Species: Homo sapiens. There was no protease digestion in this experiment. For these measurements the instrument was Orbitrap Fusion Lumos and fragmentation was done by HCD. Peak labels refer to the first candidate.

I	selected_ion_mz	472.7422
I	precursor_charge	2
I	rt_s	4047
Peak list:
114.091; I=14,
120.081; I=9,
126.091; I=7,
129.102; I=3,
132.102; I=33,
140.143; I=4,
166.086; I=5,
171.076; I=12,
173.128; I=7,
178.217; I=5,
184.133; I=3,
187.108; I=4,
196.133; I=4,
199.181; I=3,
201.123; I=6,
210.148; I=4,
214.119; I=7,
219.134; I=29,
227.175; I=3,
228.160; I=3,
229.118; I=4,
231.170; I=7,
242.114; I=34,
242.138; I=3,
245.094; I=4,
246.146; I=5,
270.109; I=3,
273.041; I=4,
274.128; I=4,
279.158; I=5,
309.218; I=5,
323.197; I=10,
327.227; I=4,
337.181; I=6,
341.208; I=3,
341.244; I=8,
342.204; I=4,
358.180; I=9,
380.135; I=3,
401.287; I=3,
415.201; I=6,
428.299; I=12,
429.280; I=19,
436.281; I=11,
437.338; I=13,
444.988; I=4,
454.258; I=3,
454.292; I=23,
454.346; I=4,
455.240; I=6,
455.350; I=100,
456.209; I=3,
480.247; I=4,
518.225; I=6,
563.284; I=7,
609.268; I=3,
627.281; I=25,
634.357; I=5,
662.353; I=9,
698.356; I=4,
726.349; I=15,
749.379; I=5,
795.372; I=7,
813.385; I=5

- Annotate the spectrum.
  132.102 (y1), 219.134 (y2), 245.094 (b2), 358.180 (b3), 415.201 (b4), 627.281 (b6), 726.349 (b7), 813.385 (b8), 114.091 (y1-H2O), 201.123 (y2-H2O), 563.284 (b6-CH4SO), 609.268 (b6-H2O), 662.353 (b7-CH4SO), 749.379 (b8-CH4SO), 795.372 (b8-H2O), 698.356 (a7), 270.109 (int(GPD)), 480.247 (int(PIGPD))

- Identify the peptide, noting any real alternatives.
  M[Oxidation]PIGPDVSL (0.99)

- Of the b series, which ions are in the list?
  b2, b3, b4, b6, b7 and b8.

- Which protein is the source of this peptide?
  ATPase family gene 2 protein homolog B (AFG2B, Q9BVQ7), residues 669 to 677.